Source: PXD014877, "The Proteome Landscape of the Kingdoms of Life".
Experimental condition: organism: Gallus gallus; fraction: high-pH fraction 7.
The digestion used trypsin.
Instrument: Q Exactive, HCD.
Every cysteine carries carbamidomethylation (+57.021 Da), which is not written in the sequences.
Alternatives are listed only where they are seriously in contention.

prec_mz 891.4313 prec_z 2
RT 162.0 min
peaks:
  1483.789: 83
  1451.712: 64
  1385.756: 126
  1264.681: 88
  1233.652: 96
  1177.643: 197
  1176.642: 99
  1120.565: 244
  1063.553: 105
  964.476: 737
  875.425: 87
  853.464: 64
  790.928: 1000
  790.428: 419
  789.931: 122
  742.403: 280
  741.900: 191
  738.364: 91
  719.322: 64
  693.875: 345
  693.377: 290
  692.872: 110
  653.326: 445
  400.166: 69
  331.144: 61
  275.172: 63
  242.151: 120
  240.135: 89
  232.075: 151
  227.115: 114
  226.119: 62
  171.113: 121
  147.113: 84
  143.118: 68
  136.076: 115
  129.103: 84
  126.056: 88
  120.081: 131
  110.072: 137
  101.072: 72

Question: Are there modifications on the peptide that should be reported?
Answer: No, nothing to report.

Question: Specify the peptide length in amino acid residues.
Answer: Number of residues: 17.

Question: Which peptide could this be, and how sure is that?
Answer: ACVSMLGVPVDPDTLHA (99%)

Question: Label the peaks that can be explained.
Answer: 110.072: H immonium, 227.115: y2, 232.075: b2, 331.144: b3, 400.166: b4-18, 653.326: y6, 719.322: b7, 964.476: y9, 1063.553: y10, 1120.565: y11, 1233.652: y12, 1451.712: y14

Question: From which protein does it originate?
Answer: E3 ubiquitin-protein ligase HUWE1 (HUWE1, Q7Z6Z7, Homo sapiens), residues 1761 to 1777; the same sequence is also encoded elsewhere (other genes: 10).